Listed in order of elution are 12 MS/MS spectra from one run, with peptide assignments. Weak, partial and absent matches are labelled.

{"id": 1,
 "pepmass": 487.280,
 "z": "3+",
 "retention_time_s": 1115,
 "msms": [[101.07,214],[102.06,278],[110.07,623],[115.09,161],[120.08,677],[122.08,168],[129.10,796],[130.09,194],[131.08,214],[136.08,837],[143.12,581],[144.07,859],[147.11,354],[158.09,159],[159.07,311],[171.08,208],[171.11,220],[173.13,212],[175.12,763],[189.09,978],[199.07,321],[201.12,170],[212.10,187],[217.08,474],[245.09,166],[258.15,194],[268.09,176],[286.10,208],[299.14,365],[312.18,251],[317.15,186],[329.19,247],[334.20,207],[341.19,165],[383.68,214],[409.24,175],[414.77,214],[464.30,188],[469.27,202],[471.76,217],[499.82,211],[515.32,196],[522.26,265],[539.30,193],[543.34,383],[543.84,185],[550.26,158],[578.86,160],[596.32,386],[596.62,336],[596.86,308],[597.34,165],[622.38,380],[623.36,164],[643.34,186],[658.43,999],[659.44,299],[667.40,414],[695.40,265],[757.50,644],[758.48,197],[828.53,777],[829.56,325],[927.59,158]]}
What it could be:
1. DTSASAVAVGLK[Dimethyl]QGK (85%)
What each peak is:
y6+: 658.43
a2+: 189.09
y1-H2O+: 129.10
y8+: 828.53
y7+: 757.50
b2+: 217.08
y11++: 543.34
y13++: 622.38
y1+: 147.11
b2-H2O+: 199.07
int ASAV: 329.19
y8++: 414.77
imm. Q: 101.07
y10++: 499.82
b3-H2O+: 286.10
y1-NH3+: 130.09
int SAV: 258.15
y9++: 464.30
int SASA: 317.15
y12++: 578.86
y9+: 927.59

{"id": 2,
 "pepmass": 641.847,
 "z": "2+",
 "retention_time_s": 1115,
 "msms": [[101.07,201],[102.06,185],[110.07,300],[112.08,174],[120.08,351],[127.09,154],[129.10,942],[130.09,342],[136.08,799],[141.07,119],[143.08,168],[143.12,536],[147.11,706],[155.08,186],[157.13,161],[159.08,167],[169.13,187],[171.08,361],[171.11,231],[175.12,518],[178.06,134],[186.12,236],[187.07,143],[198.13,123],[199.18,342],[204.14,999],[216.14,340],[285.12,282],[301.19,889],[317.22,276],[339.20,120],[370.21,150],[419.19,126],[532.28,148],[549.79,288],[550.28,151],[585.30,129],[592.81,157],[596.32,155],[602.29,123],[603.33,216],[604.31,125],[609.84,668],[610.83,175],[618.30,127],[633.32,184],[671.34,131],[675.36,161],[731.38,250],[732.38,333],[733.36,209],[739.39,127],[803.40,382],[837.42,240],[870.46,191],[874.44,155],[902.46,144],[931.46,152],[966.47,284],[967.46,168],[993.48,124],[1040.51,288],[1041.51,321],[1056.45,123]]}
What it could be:
1. M[Oxidation]K[Methyl]EIAEAYLGK (65%)
2. M[Oxidation]KE[Methyl]IAEAYLGK (25%)
The peaks do not settle the modification site.
What each peak is (first sequence):
y2+: 204.14
y1-H2O+: 129.10
imm. Y: 136.08
y1+: 147.11
precursor-CH4SO++: 609.84
b7+: 803.40
y1-NH3+: 130.09
b6+: 732.38
b8+: 966.47
y3+: 317.22
y2-H2O+: 186.12
b5+: 603.33
imm. E: 102.06
precursor-NH3++: 633.32
b4+: 532.28
b5-H2O+: 585.30
b3+: 419.19

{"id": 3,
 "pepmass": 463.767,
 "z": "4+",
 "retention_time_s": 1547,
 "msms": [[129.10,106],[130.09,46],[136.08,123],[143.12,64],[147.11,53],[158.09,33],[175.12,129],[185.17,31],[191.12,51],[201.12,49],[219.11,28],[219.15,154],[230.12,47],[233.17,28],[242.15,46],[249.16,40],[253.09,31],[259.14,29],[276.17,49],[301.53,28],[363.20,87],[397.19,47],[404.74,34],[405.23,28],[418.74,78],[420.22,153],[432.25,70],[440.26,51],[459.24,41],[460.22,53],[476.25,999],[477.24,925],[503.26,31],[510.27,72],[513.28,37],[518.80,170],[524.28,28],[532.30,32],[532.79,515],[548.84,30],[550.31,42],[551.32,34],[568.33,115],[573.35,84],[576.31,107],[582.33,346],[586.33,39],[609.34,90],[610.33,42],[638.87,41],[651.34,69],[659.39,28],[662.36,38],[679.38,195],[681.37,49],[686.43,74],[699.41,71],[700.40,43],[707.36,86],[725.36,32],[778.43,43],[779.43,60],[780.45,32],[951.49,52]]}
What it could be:
1. LDK[Methyl]SQIHDIVLVGGSTR (65%)
2. LD[Methyl]KSQIHDIVLVGGSTR (20%)
The peaks do not settle the modification site.
What each peak is (first sequence):
b8++: 476.25
y5+: 477.24
b9++: 532.79
b10++: 582.33
y4+: 420.22
y1+: 175.12
y6+: 576.31
y3+: 363.20
b7++: 418.74
b6+: 699.41
y5-NH3+: 460.22
b8+: 951.49
b4-H2O+: 440.26
y2+: 276.17
a2+: 201.12
y5-H2O++: 230.12
int QI: 242.15
y5-H2O+: 459.24
b11++: 638.87
b5+: 586.33
y1-NH3+: 158.09
int HD: 253.09
y2-NH3+: 259.14
b9-NH3++: 524.28

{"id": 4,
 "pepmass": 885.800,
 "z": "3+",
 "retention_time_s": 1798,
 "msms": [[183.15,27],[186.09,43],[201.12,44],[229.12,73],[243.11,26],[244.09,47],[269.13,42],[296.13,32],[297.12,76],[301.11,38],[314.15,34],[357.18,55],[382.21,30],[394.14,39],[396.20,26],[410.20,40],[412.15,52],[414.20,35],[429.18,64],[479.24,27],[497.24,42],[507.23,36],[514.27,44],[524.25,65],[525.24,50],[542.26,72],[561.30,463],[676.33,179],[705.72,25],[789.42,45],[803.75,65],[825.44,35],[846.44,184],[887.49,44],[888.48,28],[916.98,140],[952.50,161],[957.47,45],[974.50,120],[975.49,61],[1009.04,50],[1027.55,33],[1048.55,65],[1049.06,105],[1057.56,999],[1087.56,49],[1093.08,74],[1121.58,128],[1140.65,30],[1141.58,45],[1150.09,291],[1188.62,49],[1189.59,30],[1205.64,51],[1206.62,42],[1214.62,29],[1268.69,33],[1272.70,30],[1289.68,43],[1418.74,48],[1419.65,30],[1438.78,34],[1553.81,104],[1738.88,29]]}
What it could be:
1. LDQGGAPLAGTNK[Methyl]ETTIQGLDGLSER (55%)
2. LDQGGAPLAGTNKE[Methyl]TTIQGLDGLSER (30%)
The peaks do not settle the modification site.
What each peak is (first sequence):
y20++: 1057.56
y5+: 561.30
y23++: 1150.09
y8+: 846.44
y6+: 676.33
y18++: 952.50
y17++: 916.98
y22++: 1121.58
y9+: 974.50
y20-NH3++: 1049.06
y21++: 1093.08
b2+: 229.12
b6+: 542.26
b6-H2O+: 524.25
y20-H2O++: 1048.55
b3+: 357.18
y24-NH3++: 1205.64
b6-NH3+: 525.24
y19++: 1009.04
y10+: 1087.56
y11+: 1188.62
y13+: 1418.74
int DQ: 244.09
y7+: 789.42
y9-NH3+: 957.47
y23-NH3++: 1141.58
a2+: 201.12
a6+: 514.27
int QG: 186.09
y12+: 1289.68
int DQG: 301.11
b4+: 414.20
int QGGA: 314.15
y16++: 888.48
y9-NH3++: 479.24
int QGG: 243.11
b4-H2O+: 396.20

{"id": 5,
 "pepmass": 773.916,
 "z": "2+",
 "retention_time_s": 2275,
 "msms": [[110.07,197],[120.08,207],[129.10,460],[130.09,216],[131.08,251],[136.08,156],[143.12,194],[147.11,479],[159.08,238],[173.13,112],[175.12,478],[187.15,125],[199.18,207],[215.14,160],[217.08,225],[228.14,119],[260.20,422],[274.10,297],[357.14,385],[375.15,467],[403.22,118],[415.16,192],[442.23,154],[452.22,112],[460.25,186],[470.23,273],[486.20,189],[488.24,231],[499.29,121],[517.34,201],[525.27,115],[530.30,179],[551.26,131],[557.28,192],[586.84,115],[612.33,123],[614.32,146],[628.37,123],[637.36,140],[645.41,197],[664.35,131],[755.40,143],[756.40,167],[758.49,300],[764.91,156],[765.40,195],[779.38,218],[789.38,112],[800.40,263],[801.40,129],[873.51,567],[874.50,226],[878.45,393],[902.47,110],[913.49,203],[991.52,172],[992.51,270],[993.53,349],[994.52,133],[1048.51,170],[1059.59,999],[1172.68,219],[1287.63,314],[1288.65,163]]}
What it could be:
1. SADTLWDIQK[Methyl]DLK (70%)
2. SADTLWDIQKD[Methyl]LK (20%)
The peaks do not settle the modification site.
What each peak is (first sequence):
y8+: 1059.59
y7+: 873.51
y1+: 147.11
b4+: 375.15
y1-H2O+: 129.10
y2+: 260.20
b4-H2O+: 357.14
b11+: 1287.63
y6+: 758.49
b3+: 274.10
b5-H2O+: 470.23
a2+: 131.08
b2+: 159.08
b5+: 488.24
int DT: 217.08
y9+: 1172.68
y1-NH3+: 130.09
y4+: 517.34
y5+: 645.41
precursor-NH3++: 765.40
y8++: 530.30
precursor-H2O++: 764.91
y10++: 637.36
y5-NH3+: 628.37
int DIQK[Methyl]: 499.29
y9++: 586.84

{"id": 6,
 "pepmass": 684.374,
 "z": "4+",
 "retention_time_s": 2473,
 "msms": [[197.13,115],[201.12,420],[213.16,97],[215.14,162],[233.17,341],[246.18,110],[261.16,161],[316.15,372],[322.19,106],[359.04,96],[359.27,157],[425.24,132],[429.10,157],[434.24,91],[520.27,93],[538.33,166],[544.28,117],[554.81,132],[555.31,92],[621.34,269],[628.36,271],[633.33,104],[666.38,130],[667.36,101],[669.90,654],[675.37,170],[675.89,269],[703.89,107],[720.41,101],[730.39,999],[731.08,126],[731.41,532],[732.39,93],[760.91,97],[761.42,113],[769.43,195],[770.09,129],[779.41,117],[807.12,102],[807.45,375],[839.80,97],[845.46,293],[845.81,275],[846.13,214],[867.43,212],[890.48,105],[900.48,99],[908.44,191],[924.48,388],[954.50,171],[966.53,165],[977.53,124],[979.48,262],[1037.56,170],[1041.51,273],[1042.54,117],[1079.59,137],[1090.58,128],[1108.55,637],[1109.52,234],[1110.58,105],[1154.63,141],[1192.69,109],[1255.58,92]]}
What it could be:
1. SLDLDISK[Dimethyl]TNVNGGAIALGHPLGGSGSR (30%)
What each peak is:
y8+: 730.39
b2+: 201.12
y10+: 924.48
b3+: 316.15
y26+++: 845.46
y9+: 867.43
y24+++: 769.43
y15++: 675.37
y11+: 1037.56
y15-H2O++: 666.38
y12-H2O+: 1090.58
y23+++: 731.08
b21-H2O++: 1042.54
y16++: 703.89
y7+: 633.33
y25+++: 807.12
y17++: 760.91
y9++: 434.24

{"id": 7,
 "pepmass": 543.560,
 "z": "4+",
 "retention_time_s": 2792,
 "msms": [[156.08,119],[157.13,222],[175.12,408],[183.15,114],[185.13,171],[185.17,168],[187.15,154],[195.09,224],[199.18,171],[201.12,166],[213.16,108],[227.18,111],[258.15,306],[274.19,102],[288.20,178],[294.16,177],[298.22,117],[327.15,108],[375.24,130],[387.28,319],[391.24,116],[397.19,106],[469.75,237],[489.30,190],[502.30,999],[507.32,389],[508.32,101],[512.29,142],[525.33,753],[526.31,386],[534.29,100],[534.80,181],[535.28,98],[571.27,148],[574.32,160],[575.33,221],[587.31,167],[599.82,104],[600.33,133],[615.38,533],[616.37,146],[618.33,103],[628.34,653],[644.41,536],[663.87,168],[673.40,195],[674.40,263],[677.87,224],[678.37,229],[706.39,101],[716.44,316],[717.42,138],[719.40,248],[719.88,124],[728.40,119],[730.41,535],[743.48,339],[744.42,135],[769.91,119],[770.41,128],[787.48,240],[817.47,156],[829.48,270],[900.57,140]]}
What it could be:
1. HGVYNPNK[Dimethyl]IFGVTTLDIVR (85%)
What each peak is:
y4+: 502.30
b11++: 628.34
y5+: 615.38
y1+: 175.12
y3+: 387.28
y6+: 716.44
int GVT: 258.15
b13-H2O++: 719.40
b8++: 469.75
b12++ isotope: 678.37
b12++: 677.87
b2+: 195.09
b3+: 294.16
y7+: 817.47
b5+: 571.27
b14-NH3++: 770.41
b13-NH3++: 719.88
b13++: 728.40
b14-H2O++: 769.91
b10++: 599.82
y2+: 274.19

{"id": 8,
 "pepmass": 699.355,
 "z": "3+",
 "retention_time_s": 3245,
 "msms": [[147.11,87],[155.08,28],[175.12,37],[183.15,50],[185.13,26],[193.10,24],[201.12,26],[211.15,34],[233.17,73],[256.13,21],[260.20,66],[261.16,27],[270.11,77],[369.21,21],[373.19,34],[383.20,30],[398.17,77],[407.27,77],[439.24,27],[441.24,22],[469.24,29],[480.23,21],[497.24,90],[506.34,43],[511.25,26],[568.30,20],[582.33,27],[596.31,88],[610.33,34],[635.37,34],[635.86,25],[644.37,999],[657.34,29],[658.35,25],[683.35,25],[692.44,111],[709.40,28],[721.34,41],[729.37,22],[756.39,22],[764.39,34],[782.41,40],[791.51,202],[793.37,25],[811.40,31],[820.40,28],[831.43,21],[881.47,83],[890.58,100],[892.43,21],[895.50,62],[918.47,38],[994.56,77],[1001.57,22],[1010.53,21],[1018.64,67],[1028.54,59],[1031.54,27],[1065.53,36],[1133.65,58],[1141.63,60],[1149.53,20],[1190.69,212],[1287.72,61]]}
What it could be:
1. FLSQPFQVAE[Carbamidomethyl]VFTGHM[Oxidation]GK (25%)
2. [Carbamidomethyl]-FLSQPFQVAEVFTGHM[Oxidation]GK (15%)
The peaks do not settle the modification site.
What each peak is (first sequence):
y1+: 147.11
a2+: 233.17
b2+: 261.16
y7+: 793.37
y7-CH4SO+: 729.37
y8+: 892.43
y10+: 1149.53

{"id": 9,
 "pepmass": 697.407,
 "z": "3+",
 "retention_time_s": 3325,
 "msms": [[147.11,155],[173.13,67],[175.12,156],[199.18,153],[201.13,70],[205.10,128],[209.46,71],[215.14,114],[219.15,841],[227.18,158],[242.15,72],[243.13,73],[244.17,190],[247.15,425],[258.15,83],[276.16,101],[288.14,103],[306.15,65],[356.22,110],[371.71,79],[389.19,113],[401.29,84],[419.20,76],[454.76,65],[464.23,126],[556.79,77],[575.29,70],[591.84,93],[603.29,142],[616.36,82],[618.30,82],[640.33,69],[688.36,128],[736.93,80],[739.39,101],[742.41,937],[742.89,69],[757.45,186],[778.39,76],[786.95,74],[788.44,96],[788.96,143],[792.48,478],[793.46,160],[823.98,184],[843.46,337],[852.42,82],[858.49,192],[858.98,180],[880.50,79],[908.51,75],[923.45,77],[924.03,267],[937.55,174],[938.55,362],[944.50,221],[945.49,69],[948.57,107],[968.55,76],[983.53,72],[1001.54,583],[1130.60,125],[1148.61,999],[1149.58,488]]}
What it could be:
1. SGVSLAALK[Dimethyl]KALAAAGYDVEK (15%)
2. SGVSLAALKK[Dimethyl]ALAAAGYDVEK (15%)
The peaks do not settle the modification site.
What each peak is (first sequence):
y18++: 924.03
b18++: 858.49
y16++: 823.98
y1+: 147.11
y2+: 276.16
y2-H2O+: 258.15
y8+: 852.42
y18+++: 616.36
y9+: 923.45

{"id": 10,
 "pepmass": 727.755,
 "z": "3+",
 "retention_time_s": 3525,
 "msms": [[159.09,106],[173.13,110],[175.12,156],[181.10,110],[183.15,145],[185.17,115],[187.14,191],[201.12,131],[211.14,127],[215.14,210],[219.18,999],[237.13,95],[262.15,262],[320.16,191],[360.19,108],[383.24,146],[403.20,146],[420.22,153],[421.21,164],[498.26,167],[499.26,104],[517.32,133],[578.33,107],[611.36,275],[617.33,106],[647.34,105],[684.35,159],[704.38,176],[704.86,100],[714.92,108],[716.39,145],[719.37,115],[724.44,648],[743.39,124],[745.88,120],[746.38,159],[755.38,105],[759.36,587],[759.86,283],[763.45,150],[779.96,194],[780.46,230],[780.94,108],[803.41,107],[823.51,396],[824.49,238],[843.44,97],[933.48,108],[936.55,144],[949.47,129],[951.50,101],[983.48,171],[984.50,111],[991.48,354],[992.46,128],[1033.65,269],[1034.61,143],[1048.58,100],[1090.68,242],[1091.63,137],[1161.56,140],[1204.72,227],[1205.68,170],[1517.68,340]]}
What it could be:
1. LTYK[Formyl]TVSGVNGPLVILDHVK (85%)
What each peak is:
y6+: 724.44
y7+: 823.51
y5+: 611.36
y9+: 1033.65
y10+: 1090.68
y16++: 824.49
y11+: 1204.72
b2+: 215.14
a2+: 187.14
y4+: 498.26
int TYK[Formyl]: 421.21
y3+: 383.24
int TYK[Formyl]-H2O: 403.20
b6-H2O+: 716.39
y9++: 517.32
b3-H2O+: 360.19
b5-H2O+: 617.33

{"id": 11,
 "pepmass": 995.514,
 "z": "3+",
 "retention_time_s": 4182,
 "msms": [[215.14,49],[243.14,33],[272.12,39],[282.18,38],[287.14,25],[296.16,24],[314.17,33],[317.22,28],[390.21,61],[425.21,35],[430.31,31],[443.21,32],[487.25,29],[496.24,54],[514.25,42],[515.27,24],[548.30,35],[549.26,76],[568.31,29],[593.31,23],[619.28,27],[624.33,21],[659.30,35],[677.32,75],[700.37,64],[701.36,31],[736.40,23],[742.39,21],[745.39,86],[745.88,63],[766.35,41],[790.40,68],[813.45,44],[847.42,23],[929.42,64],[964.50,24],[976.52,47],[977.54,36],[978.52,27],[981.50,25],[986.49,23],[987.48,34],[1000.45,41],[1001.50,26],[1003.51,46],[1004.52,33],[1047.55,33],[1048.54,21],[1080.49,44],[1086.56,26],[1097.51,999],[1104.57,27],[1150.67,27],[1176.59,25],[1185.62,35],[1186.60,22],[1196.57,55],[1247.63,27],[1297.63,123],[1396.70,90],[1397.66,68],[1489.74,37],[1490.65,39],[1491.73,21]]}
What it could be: none found

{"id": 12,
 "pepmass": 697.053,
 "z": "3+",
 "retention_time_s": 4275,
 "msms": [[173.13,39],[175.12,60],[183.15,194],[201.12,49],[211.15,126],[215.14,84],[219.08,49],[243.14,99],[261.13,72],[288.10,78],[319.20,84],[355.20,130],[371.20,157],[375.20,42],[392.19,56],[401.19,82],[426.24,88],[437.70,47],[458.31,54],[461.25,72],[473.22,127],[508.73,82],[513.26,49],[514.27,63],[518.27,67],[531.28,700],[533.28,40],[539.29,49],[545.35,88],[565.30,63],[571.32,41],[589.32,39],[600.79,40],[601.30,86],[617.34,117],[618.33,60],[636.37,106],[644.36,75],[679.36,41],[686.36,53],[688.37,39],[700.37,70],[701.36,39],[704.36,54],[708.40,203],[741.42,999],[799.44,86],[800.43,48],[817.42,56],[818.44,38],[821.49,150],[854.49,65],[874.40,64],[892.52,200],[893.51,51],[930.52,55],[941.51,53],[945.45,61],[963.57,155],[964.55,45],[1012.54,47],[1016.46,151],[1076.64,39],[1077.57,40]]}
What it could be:
1. LEQFVSILM[Oxidation]ASIPLPDK[Methyl]AS (85%)
What each peak is:
y7+: 741.42
y5+: 531.28
int IP-CO: 183.15
b3+: 371.20
int PDK[Methyl]: 355.20
int IP: 211.15
b5+: 617.34
int PLPDK[Methyl]A: 636.37
b2+: 243.14
b7-H2O+: 799.44
a2+: 215.14
y3+: 319.20
y6+: 644.36
int LM[Oxidation]: 261.13
b4+: 518.27
y8+: 854.49
b8+: 930.52
b6+: 704.36
b6-H2O+: 686.36
y9+: 941.51
int SI: 201.12
int M[Oxidation]A: 219.08
y5-H2O+: 513.26
b7-NH3+: 800.43
int QFV: 375.20
b9+: 1077.57
int SI-CO: 173.13

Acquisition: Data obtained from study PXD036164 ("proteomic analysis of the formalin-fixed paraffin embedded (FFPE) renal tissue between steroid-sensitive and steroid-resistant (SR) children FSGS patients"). The sample derives from Homo sapiens. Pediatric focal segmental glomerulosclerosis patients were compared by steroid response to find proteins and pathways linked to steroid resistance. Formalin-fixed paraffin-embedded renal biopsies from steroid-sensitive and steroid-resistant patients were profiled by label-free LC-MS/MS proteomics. Conditions of this sample: material: kidney biopsy, formalin-fixed paraffin-embedded; clinical group: focal segmental glomerulosclerosis (children). Proteolytic enzyme: trypsin. The instrument was Q Exactive HF, and the fragmentation method was HCD.